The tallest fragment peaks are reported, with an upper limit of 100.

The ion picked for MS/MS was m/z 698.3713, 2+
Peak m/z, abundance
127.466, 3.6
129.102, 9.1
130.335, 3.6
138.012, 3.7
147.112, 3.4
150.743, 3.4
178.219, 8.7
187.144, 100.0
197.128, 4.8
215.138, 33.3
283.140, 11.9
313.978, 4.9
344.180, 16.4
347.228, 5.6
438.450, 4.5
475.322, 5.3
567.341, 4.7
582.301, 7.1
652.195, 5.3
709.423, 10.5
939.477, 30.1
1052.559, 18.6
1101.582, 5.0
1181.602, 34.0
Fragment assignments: 187.144 = a2, 1181.602 = y10, 215.138 = b2, 939.477 = y8, 1052.559 = y9, 344.180 = b3, 709.423 = y6, 129.102 = y1-H2O, 582.301 = y10-H2O++, 347.228 = y3, 475.322 = y4, 197.128 = b2-H2O, 147.112 = y1
Assignment: TIEIDDAYKSLK (almost certain, 99%)
Calculated monoisotopic mass: 1394.7293 Da
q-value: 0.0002
Protein: Hypothetical lipoprotein (Fjoh_4967, A5FA05)
Observed mass: 1394.728 Da

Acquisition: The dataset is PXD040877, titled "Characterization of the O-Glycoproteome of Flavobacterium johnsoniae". Taxonomy: Flavobacterium johnsoniae UW101. Recorded for this sample: strain: UW101; extract: SDS-PAGE gel bands, trypsin digest. The digesting enzyme was trypsin. Acquired on Orbitrap Fusion Lumos.